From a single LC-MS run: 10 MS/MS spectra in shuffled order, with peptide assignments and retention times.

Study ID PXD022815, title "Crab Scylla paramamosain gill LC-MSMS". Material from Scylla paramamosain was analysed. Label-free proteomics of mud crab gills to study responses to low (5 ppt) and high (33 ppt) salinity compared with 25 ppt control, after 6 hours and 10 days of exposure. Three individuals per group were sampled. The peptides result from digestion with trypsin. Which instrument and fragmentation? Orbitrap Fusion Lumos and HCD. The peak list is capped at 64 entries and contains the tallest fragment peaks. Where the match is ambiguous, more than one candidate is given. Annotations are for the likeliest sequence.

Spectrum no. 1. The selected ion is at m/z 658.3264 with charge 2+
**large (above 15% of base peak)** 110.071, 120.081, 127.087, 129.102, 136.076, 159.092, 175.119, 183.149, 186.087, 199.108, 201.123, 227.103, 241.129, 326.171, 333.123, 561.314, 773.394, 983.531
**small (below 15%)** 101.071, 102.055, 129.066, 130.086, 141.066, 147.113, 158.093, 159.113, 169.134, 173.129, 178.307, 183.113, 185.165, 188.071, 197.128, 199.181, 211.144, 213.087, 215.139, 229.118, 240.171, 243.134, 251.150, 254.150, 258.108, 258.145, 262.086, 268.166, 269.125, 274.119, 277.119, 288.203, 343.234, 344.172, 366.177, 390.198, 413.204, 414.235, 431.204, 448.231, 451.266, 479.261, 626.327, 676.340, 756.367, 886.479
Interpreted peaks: 983.531 -> y8, 773.394 -> y6, 561.314 -> y4, 186.087 -> b3, 175.119 -> y1, 183.149 -> internal PI-CO, 326.171 -> internal IPD, 333.123 -> b4, 159.092 -> immonium W, 201.123 -> internal IS, 213.087 -> internal PD, 129.066 -> b2, 756.367 -> y6-NH3, 479.261 -> b6-CH4SO, 211.144 -> internal PI, 626.327 -> precursor-CH4SO++, 366.177 -> b5-CH4SO, 158.093 -> a3, 229.118 -> internal DI, 448.231 -> y3, 269.125 -> b4-CH4SO, 886.479 -> y7, 413.204 -> internal PDIS, 344.172 -> y2-NH3, 173.129 -> internal IS-CO, 262.086 -> internal GGM(ox), 101.071 -> a2, 274.119 -> internal SW, 676.340 -> y5, 431.204 -> y3-NH3, 183.113 -> internal IS-H2O
Assignment: AGGM(ox)PIPDISWR
Confidence: 99%
Other contenders: -
RT (min): 39.0

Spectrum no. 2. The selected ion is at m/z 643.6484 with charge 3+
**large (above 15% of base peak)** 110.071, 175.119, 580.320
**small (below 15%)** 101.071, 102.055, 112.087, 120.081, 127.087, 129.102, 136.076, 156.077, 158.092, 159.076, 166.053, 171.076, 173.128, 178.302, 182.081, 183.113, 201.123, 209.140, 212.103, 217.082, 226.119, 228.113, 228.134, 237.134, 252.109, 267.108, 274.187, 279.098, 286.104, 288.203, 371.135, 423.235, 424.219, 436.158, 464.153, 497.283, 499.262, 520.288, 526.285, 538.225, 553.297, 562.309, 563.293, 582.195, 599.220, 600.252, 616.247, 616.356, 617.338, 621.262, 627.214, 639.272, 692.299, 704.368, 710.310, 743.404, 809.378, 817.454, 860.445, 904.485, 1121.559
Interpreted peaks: 110.071 -> immonium H, 175.119 -> y1, 704.368 -> y6, 710.310 -> b7, 237.134 -> b2, 274.187 -> y2, 209.140 -> a2, 617.338 -> y5, 904.485 -> y8, 158.092 -> y1-NH3, 639.272 -> b6, 621.262 -> b6-H2O, 112.087 -> immonium R-NH3, 101.071 -> immonium Q, 809.378 -> b8, 692.299 -> b7-H2O, 499.262 -> y4-NH3, 212.103 -> b4++, 102.055 -> immonium E, 538.225 -> b5, 817.454 -> y7
Assignment: HVEGDTAVTDSISTQNVR
Confidence: 99%
Other contenders: -
RT (min): 20.2

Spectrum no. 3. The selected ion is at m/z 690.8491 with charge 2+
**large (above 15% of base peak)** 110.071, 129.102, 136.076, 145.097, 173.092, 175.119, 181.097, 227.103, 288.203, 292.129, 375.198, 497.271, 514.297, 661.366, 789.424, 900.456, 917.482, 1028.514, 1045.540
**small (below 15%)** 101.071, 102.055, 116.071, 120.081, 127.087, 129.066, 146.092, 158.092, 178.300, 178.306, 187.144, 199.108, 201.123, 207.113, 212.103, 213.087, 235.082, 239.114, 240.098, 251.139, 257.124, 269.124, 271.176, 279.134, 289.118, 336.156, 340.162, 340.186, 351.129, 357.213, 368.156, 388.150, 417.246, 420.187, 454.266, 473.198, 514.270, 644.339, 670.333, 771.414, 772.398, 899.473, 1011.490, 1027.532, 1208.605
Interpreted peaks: 136.076 -> immonium Y, 175.119 -> y1, 514.297 -> y4, 917.482 -> y7, 288.203 -> y2, 661.366 -> y5, 789.424 -> y6, 145.097 -> a2, 1045.540 -> y8, 497.271 -> y4-NH3, 292.129 -> internal YQ, 1028.514 -> y8-NH3, 900.456 -> y7-NH3, 227.103 -> internal PE, 173.092 -> b2, 1208.605 -> y9, 120.081 -> immonium F, 101.071 -> immonium Q, 772.398 -> y6-NH3, 257.124 -> internal QQ, 158.092 -> y1-NH3, 899.473 -> y7-H2O, 271.176 -> y2-NH3, 340.186 -> internal PEL, 102.055 -> immonium E, 771.414 -> y6-H2O, 199.108 -> internal PE-CO, 644.339 -> y5-NH3, 514.270 -> y8-H2O++, 417.246 -> y3, 1027.532 -> y8-H2O, 420.187 -> internal YQQ, 336.156 -> b3
Assignment: TAYQQQFPELR
Confidence: 99%
Other contenders: -
RT (min): 29.9

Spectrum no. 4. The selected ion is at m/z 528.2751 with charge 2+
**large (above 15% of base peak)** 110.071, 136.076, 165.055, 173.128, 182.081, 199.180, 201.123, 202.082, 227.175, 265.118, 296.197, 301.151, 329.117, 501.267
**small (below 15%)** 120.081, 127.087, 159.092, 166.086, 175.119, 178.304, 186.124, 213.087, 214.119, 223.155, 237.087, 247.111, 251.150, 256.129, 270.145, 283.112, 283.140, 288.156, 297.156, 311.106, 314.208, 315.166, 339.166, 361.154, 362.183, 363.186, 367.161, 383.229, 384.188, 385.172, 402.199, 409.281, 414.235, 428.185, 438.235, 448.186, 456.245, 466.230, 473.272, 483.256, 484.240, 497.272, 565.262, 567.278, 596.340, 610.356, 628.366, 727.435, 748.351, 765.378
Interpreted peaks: 199.180 -> a2, 265.118 -> y2-CH4SO, 329.117 -> y2, 136.076 -> immonium Y, 227.175 -> b2, 182.081 -> y1, 301.151 -> internal SNV, 296.197 -> b3-H2O, 314.208 -> b3, 402.199 -> internal SLSN, 765.378 -> y7-CH4SO, 270.145 -> internal SLS-H2O, 610.356 -> b6-H2O, 315.166 -> internal LSN, 628.366 -> b6, 297.156 -> internal LSN-H2O, 448.186 -> internal SNVM(ox), 565.262 -> y5-CH4SO, 288.156 -> internal SLS, 414.235 -> internal LSNV, 727.435 -> b7, 311.106 -> y2-H2O, 409.281 -> b4-H2O, 428.185 -> y3, 283.140 -> internal SNV-H2O, 361.154 -> internal NVM(ox)
Assignment: IISLSNVM(ox)Y
Confidence: 99%
Other contenders: -
RT (min): 47.4

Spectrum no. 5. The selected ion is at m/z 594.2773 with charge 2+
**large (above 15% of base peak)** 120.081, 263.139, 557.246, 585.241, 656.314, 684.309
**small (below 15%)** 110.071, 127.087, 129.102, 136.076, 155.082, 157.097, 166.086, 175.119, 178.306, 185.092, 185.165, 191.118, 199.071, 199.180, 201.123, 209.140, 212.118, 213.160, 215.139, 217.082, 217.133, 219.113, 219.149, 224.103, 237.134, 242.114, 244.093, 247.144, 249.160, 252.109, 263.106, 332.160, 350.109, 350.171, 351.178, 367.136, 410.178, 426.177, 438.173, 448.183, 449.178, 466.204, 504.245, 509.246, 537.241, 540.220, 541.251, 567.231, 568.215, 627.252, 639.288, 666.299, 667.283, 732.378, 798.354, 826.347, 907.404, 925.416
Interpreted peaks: 263.139 -> y2, 585.241 -> b5, 684.309 -> b6, 557.246 -> a5, 120.081 -> immonium F, 656.314 -> a6, 110.071 -> immonium H, 367.136 -> internal DNH, 466.204 -> internal DNHV, 667.283 -> b6-NH3, 191.118 -> a2, 568.215 -> b5-NH3, 438.173 -> internal ADNH, 252.109 -> internal NH, 351.178 -> internal NHV, 185.092 -> internal SP, 504.245 -> y5, 237.134 -> internal HV, 242.114 -> internal PGS, 166.086 -> y1, 350.171 -> y3, 907.404 -> b9-H2O, 219.113 -> b2, 332.160 -> y3-H2O, 567.231 -> b5-H2O, 666.299 -> b6-H2O, 157.097 -> internal SP-CO, 209.140 -> internal HV-CO, 224.103 -> internal PGS-H2O, 127.087 -> internal PG-CO, 925.416 -> b9, 155.082 -> internal PG, 448.183 -> b4
Assignment: FADNHVPGSPF
Confidence: 99%
Other contenders: -
RT (min): 34.5

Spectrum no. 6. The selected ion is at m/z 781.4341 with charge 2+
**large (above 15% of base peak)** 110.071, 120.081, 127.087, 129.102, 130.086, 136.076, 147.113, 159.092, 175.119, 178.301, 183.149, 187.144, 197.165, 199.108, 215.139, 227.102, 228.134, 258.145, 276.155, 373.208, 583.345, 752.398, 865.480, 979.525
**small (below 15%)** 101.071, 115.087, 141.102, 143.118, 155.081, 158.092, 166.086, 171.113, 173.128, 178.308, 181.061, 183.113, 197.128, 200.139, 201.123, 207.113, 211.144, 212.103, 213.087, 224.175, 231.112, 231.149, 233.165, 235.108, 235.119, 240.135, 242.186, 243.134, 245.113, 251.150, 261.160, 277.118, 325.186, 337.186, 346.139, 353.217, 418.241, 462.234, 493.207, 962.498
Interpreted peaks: 373.208 -> y3, 129.102 -> y1-H2O, 120.081 -> immonium F, 147.113 -> y1, 258.145 -> y2-H2O, 979.525 -> b8, 276.155 -> y2, 583.345 -> y5, 752.398 -> b6, 865.480 -> b7, 130.086 -> y1-NH3, 224.175 -> b2-H2O, 325.186 -> internal LNP, 353.217 -> b3-H2O, 962.498 -> b8-NH3, 462.234 -> internal SFLN, 242.186 -> b2
Assignment: KIEFSFLNPLPEK
Confidence: 99%
Other contenders: -
RT (min): 47.8

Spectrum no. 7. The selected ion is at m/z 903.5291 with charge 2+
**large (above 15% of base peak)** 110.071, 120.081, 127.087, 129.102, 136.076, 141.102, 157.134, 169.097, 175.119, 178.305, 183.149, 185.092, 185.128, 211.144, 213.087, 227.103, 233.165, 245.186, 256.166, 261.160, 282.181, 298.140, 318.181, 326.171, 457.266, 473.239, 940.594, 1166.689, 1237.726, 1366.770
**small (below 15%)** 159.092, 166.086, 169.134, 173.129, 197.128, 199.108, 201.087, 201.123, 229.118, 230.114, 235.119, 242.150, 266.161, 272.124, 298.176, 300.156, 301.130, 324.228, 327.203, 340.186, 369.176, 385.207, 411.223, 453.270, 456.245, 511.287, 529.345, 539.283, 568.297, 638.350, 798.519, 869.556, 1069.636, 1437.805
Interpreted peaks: 1166.689 -> y11, 256.166 -> b3, 185.128 -> b2, 1237.726 -> y12, 175.119 -> y1, 157.134 -> a2, 1366.770 -> y13, 940.594 -> y9, 298.140 -> internal EAP, 1437.805 -> y14, 539.283 -> internal PEAAGL, 272.124 -> internal AEA, 798.519 -> y7, 869.556 -> y8, 242.150 -> internal AGL, 385.207 -> internal ALAE, 369.176 -> internal AEAP, 529.345 -> y4, 1069.636 -> y10
Assignment: ALALAEAPEAAGLVLQLR
Confidence: 99%
Other contenders: -
RT (min): 58.4

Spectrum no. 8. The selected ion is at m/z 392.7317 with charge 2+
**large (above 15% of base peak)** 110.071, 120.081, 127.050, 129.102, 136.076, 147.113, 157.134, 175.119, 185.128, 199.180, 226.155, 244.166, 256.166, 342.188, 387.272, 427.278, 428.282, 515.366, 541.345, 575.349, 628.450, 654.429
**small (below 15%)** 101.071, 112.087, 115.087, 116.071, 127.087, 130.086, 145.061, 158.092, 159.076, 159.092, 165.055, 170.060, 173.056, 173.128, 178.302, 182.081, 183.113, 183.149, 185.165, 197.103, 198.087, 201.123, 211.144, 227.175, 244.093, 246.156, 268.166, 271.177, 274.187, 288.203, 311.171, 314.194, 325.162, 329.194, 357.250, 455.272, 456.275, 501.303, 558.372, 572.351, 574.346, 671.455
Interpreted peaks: 244.166 -> y2, 129.102 -> y1-H2O, 226.155 -> y2-H2O, 147.113 -> y1, 256.166 -> internal ALA, 173.056 -> b2, 145.061 -> a2, 244.093 -> b3, 130.086 -> y1-NH3, 357.250 -> y3
Assignment: GDALALPK
Confidence: 99%
Other contenders: -
RT (min): 22.2

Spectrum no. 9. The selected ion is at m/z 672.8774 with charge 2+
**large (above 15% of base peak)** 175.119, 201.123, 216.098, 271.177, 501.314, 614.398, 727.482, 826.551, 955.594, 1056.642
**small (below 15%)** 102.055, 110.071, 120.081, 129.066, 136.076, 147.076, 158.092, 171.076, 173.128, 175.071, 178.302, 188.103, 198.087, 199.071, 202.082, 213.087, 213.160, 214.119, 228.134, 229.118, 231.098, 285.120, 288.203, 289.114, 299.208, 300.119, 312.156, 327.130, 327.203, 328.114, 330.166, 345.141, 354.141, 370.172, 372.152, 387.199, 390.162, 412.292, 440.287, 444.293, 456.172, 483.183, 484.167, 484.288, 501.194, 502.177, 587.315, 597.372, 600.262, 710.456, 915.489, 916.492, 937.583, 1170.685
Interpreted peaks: 727.482 -> y7, 826.551 -> y8, 501.314 -> y5, 614.398 -> y6, 955.594 -> y9, 175.119 -> y1, 1056.642 -> y10, 201.123 -> internal EV-CO, 216.098 -> internal NT, 271.177 -> y2-NH3, 372.152 -> b4-H2O, 327.203 -> internal IGGV, 312.156 -> internal TEV-H2O, 198.087 -> internal NT-H2O, 444.293 -> y4, 229.118 -> internal EV, 501.194 -> b5-H2O, 214.119 -> internal GGV, 330.166 -> internal TEV, 327.130 -> internal NTE-H2O, 231.098 -> internal TE, 484.288 -> y5-NH3, 345.141 -> internal NTE, 390.162 -> b4, 175.071 -> b2, 937.583 -> y9-H2O, 147.076 -> a2, 288.203 -> y2, 1170.685 -> y11, 213.087 -> internal TE-H2O, 597.372 -> y6-NH3, 158.092 -> y1-NH3, 213.160 -> internal VL, 710.456 -> y7-NH3, 202.082 -> internal SN, 188.103 -> internal NT-CO, 228.134 -> internal IGG, 289.114 -> b3, 102.055 -> immonium E, 502.177 -> b5-NH3, 600.262 -> b6-H2O
Assignment: SSNTEVLIGGVLR
Confidence: 99%
Other contenders: -
RT (min): 39.7

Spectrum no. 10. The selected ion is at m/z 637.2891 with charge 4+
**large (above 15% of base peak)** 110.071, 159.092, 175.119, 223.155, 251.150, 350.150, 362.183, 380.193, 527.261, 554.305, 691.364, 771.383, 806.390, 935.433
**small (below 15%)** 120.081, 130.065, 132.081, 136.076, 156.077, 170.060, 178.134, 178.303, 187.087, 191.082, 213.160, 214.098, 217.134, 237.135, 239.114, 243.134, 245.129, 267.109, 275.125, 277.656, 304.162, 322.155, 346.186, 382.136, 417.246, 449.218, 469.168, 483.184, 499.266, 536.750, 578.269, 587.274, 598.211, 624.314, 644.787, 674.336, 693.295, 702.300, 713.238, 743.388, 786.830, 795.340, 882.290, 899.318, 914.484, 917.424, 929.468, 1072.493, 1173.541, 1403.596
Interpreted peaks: 159.092 -> immonium W, 527.261 -> b4, 110.071 -> immonium H, 691.364 -> y5, 251.150 -> b2, 362.183 -> b3-H2O, 175.119 -> y1, 935.433 -> y7, 554.305 -> y4, 380.193 -> b3, 223.155 -> a2, 806.390 -> y6, 771.383 -> b6, 417.246 -> y3, 120.081 -> immonium F, 536.750 -> y8++, 499.266 -> a4, 1072.493 -> y8, 304.162 -> y2, 587.274 -> y9++, 702.300 -> y11++, 743.388 -> a6, 624.314 -> b5, 217.134 -> internal FP-CO, 795.340 -> y12++, 239.114 -> internal TH, 277.656 -> y4++, 245.129 -> internal FP, 382.136 -> internal HED, 346.186 -> y5++, 644.787 -> y10++, 786.830 -> y12-NH3++, 917.424 -> y7-H2O, 243.134 -> internal LE, 1403.596 -> y11, 1173.541 -> y9, 267.109 -> internal HE, 483.184 -> internal DTHE, 674.336 -> y5-NH3, 578.269 -> y9-H2O++, 275.125 -> internal HH, 693.295 -> y11-H2O++, 469.168 -> internal DDTH
Assignment: HLEFPFWWDDTHEDHHIER
Confidence: 99%
Other contenders: -
RT (min): 40.5